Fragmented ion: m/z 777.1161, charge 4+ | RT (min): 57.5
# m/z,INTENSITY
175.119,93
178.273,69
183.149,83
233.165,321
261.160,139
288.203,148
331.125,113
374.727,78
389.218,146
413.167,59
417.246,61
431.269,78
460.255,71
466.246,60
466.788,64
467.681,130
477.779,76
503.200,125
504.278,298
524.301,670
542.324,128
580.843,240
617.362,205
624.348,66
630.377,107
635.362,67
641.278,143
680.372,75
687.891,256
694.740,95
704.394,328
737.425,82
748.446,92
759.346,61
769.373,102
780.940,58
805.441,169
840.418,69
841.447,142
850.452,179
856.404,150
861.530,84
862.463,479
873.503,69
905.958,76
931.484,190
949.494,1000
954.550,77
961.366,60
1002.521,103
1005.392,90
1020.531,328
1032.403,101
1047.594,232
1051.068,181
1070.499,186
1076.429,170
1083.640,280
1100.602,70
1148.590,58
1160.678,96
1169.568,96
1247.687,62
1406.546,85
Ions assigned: {"175.119": "y1", "288.203": "y2", "417.246": "y3", "504.278": "y4", "617.362": "y5", "704.394": "y6", "805.441": "y7", "862.463": "y8", "949.494": "y9", "1020.531": "y10", "1148.590": "y11", "850.452": "y17^2", "261.160": "b2", "389.218": "b3", "460.255": "b4", "1005.392": "b9", "1076.429": "b10", "1406.546": "b13", "931.484": "y9-H2O", "466.246": "y9-H2O^2", "1002.521": "y10-H2O", "841.447": "y17-H2O^2", "233.165": "a2", "331.125": "int. SQD"}
Proposed peptide: LFQASTM[+15.9949]DAASQDPIGGLNQASGTSLSEIR, carrying an aluminium ion in place of three protons (+23.958 Da) at an undetermined site (very likely, 90%)
Source protein: Minichromosome maintenance protein 5 (MCM5, P29496) | Residues: 683-712 | Species: Saccharomyces cerevisiae | Measured neutral mass: 3104.435 Da

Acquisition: Derived from Saccharomyces cerevisiae. Experimental condition: run type: fraction series; material: purified MCM2-7 double hexamer-Sld3/Sld7 protein complex; treatment: BS3 crosslinking; dose: 5 mM BS3; extract: tryptic peptides, size exclusion enriched crosslinked peptides; fraction: SEC fraction 7. Proteins were digested with trypsin. Instrument: Orbitrap Fusion Lumos.